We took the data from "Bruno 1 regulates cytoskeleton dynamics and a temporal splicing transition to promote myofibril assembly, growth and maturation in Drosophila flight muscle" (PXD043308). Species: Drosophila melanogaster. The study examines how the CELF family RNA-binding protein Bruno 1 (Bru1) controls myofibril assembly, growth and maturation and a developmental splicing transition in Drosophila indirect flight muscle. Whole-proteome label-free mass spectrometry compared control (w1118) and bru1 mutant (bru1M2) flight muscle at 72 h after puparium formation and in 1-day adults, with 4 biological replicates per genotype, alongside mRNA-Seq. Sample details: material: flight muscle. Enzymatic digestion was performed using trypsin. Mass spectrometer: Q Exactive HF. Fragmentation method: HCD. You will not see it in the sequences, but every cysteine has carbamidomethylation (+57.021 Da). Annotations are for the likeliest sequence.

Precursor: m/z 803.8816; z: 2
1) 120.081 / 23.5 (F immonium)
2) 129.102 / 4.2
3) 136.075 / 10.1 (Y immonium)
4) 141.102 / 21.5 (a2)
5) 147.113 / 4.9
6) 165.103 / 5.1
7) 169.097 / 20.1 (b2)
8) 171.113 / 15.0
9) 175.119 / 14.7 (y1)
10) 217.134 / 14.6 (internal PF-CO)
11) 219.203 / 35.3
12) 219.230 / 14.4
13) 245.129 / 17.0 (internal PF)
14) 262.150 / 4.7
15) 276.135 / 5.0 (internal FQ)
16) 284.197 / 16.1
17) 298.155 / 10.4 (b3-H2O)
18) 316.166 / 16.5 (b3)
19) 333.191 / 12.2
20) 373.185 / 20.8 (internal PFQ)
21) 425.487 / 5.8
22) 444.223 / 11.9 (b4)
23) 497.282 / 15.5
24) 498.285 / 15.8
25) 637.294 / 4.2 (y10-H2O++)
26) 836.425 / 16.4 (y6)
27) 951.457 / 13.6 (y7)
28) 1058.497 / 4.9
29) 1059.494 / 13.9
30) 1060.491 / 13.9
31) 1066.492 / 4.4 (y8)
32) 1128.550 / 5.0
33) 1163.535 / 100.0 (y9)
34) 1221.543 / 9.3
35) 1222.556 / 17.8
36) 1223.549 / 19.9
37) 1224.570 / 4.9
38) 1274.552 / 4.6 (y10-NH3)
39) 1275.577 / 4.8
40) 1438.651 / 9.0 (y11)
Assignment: APFQPDDQYEQLR
Match probability: 0.99
Mods: none
Chemical formula: C71H103N19O24
Theoretical neutral mass: 1605.7423 Da
Explained intensity: 58%
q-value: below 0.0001
Protein match: SD01637p (Paip1, Q7K581)
Organism: Drosophila melanogaster
Stretches of unproven order: A1-P2, Q8-L12